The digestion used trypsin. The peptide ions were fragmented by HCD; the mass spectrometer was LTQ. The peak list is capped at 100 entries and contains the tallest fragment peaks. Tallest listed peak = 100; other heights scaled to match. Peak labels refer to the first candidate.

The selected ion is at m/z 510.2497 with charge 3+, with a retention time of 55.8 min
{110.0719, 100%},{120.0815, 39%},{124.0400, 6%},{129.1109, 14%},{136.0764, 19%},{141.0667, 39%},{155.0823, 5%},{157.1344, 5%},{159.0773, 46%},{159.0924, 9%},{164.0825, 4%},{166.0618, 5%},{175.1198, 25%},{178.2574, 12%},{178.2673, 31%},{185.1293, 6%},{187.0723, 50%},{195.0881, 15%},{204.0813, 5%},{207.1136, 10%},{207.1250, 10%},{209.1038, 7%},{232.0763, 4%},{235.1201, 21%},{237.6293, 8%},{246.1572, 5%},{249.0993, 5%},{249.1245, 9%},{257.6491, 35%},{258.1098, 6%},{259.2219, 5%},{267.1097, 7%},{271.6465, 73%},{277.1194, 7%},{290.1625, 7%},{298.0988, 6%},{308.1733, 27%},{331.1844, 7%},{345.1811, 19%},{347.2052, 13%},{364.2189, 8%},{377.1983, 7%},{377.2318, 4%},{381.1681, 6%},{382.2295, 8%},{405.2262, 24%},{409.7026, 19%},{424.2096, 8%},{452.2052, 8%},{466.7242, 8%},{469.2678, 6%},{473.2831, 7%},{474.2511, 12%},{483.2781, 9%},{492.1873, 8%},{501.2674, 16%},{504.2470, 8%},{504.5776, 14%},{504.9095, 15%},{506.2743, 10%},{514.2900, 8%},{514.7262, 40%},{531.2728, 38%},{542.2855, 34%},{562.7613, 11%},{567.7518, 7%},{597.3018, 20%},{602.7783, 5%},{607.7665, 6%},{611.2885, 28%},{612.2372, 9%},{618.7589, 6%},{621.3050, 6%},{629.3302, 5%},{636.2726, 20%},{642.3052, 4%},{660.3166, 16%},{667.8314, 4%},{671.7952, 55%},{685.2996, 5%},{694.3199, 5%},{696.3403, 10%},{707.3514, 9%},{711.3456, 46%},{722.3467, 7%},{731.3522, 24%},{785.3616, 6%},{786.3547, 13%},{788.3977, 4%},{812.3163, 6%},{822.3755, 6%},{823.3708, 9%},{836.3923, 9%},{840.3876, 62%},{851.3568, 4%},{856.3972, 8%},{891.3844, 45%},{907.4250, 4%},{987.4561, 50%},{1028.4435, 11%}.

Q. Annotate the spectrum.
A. 175.1198 (y1+), 347.2052 (y3+), 597.3018 (y5+), 711.3456 (y6+), 840.3876 (y7+), 987.4561 (y8+), 562.7613 (y9++), 611.2885 (y10++), 667.8314 (y11++), 696.3403 (y12++), 195.0881 (b2+), 308.1733 (b3+), 405.2262 (b4+), 542.2855 (b5+), 271.6465 (b5++), 345.1811 (b6++), 409.7026 (b7++), 466.7242 (b8++), 694.3199 (y6-NH3+), 822.3755 (y7-H2O+), 602.7783 (y10-NH3++), 290.1625 (b3-H2O+), 377.2318 (a4+), 514.2900 (a5+), 504.2470 (precursor-H2O+++), 504.5776 (precursor-NH3+++), 207.1250 (int(PH-CO)), 235.1201 (int(PH)), 249.1245 (int(FE-CO)), 277.1194 (int(FE)), 110.0719 (immonium H), 120.0815 (immonium F), 136.0764 (immonium Y), 504.9095 (precursor-NH3+++ isotope)

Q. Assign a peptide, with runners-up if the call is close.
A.
1) HGIPHFENSYATR - 0.99
Likely interfering peptide: GEAGWHC(+57.02)AEGPMAR, charge 3, m/z 510.22; its peaks: 187.0723 (b2+), 246.1572 (y2+), 258.1098 (b3+), 377.1983 (y3+), 474.2511 (y4+), 531.2728 (y5+), 660.3166 (y6+), 731.3522 (y7+), 891.3844 (y8+), 1028.4435 (y9+)